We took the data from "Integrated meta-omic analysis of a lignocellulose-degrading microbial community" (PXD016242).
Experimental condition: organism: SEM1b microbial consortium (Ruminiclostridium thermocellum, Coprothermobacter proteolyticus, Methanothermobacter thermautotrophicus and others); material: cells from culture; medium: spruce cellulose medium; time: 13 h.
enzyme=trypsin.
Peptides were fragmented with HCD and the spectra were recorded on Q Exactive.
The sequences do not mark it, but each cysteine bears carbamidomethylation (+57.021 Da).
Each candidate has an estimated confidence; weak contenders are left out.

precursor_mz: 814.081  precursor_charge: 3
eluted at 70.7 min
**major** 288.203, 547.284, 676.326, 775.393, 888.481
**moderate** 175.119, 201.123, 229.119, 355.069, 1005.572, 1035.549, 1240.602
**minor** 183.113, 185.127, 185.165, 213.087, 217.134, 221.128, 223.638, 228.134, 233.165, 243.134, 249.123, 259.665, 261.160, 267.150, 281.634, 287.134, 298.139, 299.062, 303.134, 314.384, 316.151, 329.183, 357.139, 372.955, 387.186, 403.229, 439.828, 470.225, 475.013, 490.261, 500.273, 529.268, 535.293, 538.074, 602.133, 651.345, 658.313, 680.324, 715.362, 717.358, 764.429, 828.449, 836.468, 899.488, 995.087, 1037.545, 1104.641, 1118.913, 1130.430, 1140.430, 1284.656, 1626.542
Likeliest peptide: ISDLATNIAEETFFLVEGSDIR
ID confidence: very strong, 99%
Chemical formula: C108H170N26O38
Share of listed intensity explained: 75%
Source protein: Phosphate-specific transport system accessory protein PhoU (phoU, B5Y9L6)
Residues: 191-212
Protein's organism: Coprothermobacter proteolyticus
Observed mass: 2439.221 Da
Peak labels:
288.203,y2
775.393,y7
547.284,y5
676.326,y6
888.481,y8
175.119,y1
1035.549,y9
201.123,b2
229.119,internal-DL
1240.602,b12-H2O
715.362,b7
828.449,b8
221.128,internal-TF-CO
249.123,internal-TF
316.151,b3
658.313,y6-H2O
899.488,b9
403.229,y3
500.273,b5
228.134,internal-NI
490.261,y4
261.160,internal-FL
298.139,b3-H2O
529.268,y5-H2O
287.134,internal-ATN
233.165,internal-FL-CO
387.186,internal-SDLA
329.183,internal-TNI
183.113,b2-H2O
185.127,internal-LA